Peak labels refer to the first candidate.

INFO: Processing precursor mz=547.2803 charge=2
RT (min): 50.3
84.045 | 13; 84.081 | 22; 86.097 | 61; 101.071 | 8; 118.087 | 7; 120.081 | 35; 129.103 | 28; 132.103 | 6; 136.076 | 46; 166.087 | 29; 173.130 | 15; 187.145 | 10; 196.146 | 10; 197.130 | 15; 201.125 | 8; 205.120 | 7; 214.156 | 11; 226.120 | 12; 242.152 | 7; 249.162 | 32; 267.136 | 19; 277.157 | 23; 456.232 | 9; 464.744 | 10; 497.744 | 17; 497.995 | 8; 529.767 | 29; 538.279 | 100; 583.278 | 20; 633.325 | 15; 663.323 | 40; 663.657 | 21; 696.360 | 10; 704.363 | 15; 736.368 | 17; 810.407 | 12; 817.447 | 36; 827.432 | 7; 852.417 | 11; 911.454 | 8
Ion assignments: 84.05 is imm. Q-17 | 84.08 is imm. K-17 | 86.10 is imm. L/I | 101.07 is a(1) | 120.08 is imm. F | 166.09 is y(1) | 214.16 is a(2) | 242.15 is b(2) | 267.14 is y(2) | 456.23 is b(8)-17^2 | 464.74 is b(8)^2 | 538.28 is prec-18^2 | 583.28 is b(5)-17 | 696.36 is b(6)-17 | 810.41 is b(7)-17 | 827.43 is b(7) | 852.42 is y(7) | 911.45 is b(8)-17
Suggested sequence: QLDKDINTF (high)
PTMs: none
Monoisotopic mass: 1092.5451 Da
Bonds covered: 3 of 8
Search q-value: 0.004
Observed mass: 1092.546 Da
Residues the ladder does not order: Q1-L2, D3-N7

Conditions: The sample derives from Homo sapiens. Sample details: run type: fraction series; strain: SK-N-MC expressing HLA-A*02:01; material: cells; health: Ewing sarcoma; treatment: interferon gamma; dose: 100 IU/mL; time: 24 h; extract: HLA class I peptides (bb7.2 immunoprecipitation); fraction: 7. Undigested sample; no protease applied. The mass spectrometer used was Orbitrap Fusion, with HCD as the fragmentation method.